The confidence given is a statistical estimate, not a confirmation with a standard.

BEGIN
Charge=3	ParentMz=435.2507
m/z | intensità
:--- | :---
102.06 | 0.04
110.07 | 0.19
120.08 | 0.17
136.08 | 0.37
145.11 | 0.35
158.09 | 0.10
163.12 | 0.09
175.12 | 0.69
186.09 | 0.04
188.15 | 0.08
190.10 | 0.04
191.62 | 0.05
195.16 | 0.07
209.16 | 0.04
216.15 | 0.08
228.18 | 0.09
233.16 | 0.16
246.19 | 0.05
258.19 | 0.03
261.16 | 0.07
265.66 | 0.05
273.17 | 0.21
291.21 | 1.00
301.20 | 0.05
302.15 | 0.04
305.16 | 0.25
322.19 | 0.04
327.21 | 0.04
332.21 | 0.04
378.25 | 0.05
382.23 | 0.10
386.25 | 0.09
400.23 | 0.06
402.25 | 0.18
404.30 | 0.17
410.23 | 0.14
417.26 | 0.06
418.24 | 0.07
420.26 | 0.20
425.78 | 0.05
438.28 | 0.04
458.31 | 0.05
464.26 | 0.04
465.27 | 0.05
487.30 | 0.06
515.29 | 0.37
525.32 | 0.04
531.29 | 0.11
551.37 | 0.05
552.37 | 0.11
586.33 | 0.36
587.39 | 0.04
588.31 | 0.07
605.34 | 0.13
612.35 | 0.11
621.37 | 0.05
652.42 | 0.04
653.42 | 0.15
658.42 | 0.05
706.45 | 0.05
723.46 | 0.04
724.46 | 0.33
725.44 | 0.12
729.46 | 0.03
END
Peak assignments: 102.06 immonium E, 145.11 whole tag, 265.66 y3-H2O 2+, 273.17 b1, 291.21 y1, 386.25 b2, 402.25 y2-H2O, 420.26 y2, 487.30 a3, 515.29 b3, 531.29 y3-NH3, 586.33 b4, 588.31 y4-NH3, 605.34 y4
Suggested sequence: [iTRAQ4plex]-QLEALGQEK[iTRAQ4plex] (highly likely, 90%)
PTMs: an iTRAQ 4-plex tag on the N-terminus and an iTRAQ 4-plex tag on K9 | Molecular formula: C51[13C]6H98N14[15N]2O18 | Share of listed intensity explained: 39% | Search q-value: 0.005 | Protein: Keratin, type II cytoskeletal 8 (Krt8, P11679) | Residues: 156-164 | Residues the ladder does not order: G6-Q7

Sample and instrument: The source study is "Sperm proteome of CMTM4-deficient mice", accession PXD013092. Sample source (organism): Mus musculus. Experimental condition: material: sperm; itraq mix: Cmtm4 knockout and wild type. The proteins were cleaved with trypsin. The instrument used was Q Exactive.